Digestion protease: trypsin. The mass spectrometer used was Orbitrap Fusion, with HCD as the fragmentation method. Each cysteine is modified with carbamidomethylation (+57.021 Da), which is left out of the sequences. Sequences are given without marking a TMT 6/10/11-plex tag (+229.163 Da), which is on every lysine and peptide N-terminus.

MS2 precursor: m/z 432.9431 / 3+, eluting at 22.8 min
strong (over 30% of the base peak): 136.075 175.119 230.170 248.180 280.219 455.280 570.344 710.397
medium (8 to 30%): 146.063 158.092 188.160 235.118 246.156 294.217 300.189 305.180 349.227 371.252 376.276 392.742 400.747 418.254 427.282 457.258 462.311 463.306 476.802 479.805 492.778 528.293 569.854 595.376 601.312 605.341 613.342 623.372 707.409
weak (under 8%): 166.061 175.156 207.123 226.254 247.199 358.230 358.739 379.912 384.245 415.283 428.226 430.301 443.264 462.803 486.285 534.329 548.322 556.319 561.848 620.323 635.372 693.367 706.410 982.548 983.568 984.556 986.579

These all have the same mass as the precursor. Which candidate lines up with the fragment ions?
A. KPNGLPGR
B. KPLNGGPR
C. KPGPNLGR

Candidate C.

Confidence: 98%
Peak assignments:
  175.119 y1
  556.319 y5
  613.342 y6
  710.397 y7
  294.217 b1^2+
  371.252 b3^2+
  476.802 b5^2+
  158.092 y1-NH3
  693.367 y7-NH3
  230.170 cleaved tag